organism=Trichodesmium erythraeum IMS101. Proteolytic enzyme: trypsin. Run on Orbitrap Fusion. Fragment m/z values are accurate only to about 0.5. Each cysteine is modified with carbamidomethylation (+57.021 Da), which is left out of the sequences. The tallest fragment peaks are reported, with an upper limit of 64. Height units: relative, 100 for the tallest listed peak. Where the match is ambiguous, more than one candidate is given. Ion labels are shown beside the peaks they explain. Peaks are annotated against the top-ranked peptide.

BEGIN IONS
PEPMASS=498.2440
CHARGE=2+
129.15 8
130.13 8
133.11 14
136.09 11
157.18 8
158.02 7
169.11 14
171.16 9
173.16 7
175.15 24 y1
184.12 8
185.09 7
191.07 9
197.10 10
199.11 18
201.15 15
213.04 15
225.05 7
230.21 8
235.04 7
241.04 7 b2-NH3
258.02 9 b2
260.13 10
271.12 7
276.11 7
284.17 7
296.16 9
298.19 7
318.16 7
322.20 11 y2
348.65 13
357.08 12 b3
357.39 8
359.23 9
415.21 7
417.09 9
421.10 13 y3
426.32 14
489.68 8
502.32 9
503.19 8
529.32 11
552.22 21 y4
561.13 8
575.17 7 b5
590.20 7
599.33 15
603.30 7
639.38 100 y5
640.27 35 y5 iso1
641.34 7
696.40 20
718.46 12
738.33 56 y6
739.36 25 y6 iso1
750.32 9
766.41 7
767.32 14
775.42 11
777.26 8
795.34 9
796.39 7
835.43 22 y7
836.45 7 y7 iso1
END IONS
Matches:
  CPVSMVFR	99%
Chemical formula: C43H70N12O11S2
Monoisotopic mass: 994.4728 Da
Matched intensity: 42%
Backbone bonds with an ion: 7 of 7
Source protein: PBS lyase HEAT-like repeat (Tery_0990, Q117F4)
Residues: 218-225
Order not fixed by the main ion series: none